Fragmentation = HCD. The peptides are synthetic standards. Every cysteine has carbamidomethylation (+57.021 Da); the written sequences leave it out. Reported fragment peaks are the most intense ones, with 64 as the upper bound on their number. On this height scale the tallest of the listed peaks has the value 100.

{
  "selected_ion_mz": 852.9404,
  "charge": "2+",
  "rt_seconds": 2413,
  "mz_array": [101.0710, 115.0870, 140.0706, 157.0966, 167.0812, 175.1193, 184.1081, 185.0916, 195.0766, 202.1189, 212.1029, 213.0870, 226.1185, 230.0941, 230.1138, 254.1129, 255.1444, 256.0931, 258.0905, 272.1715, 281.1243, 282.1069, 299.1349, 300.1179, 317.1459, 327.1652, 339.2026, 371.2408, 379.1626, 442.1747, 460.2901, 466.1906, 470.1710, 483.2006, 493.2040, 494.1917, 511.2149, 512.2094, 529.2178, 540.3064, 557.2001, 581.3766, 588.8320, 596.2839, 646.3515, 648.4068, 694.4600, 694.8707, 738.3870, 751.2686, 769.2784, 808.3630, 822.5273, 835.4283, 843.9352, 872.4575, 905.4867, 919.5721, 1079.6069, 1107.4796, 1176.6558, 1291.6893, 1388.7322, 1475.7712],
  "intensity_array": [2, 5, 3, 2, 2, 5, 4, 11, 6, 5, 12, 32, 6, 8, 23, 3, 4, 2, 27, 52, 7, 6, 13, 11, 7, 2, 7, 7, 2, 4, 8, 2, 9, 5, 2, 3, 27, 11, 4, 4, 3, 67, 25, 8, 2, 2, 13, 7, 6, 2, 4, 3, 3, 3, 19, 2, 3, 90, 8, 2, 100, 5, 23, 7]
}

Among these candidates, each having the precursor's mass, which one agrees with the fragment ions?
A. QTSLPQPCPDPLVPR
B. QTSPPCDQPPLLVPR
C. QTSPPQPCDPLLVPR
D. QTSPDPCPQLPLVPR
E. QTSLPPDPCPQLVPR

Answer: D (QTSPDPCPQLPLVPR). Counting the matched b and y ions gives 10 for A, 14 for B, 12 for C, 20 for D and 9 for E.

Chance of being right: 99%
Identified fragments: 101.0710: a1+, 157.0966: internal SP-CO, 167.0812: internal SP-H2O, 175.1193: y1+, 185.0916: internal SP, 202.1189: a2+, 212.1029: b2-H2O+, 213.0870: b2-NH3+, 226.1185: internal PQ, 230.0941: internal PC-CO, 230.1138: b2+, 255.1444: y2-NH3+, 258.0905: internal PC, 272.1715: y2+, 299.1349: b3-H2O+, 300.1179: b3-NH3+, 317.1459: b3+, 339.2026: internal PQL, 371.2408: y3+, 460.2901: y8++, 470.1710: internal PDPC, 483.2006: internal PCPQ, 511.2149: b5-H2O+, 540.3064: y9++, 581.3766: y5+, 588.8320: y10++, 596.2839: internal PCPQL, 646.3515: y11++, 648.4068: internal PQLPLV, 694.4600: y6+, 694.8707: y12++, 738.3870: y13++, 769.2784: b7-NH3+, 822.5273: y7+, 843.9352: parent-H2O++, 919.5721: y8+, 1079.6069: y9+, 1107.4796: b10-NH3+, 1176.6558: y10+, 1291.6893: y11+, 1388.7322: y12+, 1475.7712: y13+